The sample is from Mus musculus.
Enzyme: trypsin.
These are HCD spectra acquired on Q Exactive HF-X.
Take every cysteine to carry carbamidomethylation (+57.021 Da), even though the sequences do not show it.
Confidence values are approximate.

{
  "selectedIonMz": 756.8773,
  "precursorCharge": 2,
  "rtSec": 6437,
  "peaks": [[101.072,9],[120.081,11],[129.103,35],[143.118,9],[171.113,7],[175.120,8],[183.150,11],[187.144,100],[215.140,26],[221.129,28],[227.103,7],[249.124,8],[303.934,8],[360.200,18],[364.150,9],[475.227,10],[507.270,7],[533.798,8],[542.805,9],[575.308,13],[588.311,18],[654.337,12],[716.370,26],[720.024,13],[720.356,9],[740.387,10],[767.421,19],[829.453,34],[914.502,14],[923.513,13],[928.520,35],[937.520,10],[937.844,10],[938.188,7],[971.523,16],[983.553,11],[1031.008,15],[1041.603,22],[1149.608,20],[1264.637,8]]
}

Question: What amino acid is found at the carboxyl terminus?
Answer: Arginine, written R.

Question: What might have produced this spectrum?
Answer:
  TFDPEGVLFFAGGR	99%

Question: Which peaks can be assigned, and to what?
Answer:
175.120 y1
360.200 y4
507.270 y5
654.337 y6
767.421 y7
923.513 y9
1149.608 y11
575.308 y11²⁺
1264.637 y12
249.124 b2
364.150 b3
221.129 a2
120.081 imm F

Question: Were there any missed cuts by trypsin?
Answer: No missed sites.

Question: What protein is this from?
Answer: Growth arrest-specific protein 6 (Gas6, Q61592), residues 324 to 337.

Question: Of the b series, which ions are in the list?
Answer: b2 and b3.

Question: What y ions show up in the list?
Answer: y1, y4, y5, y6, y7, y9, y11 and y12.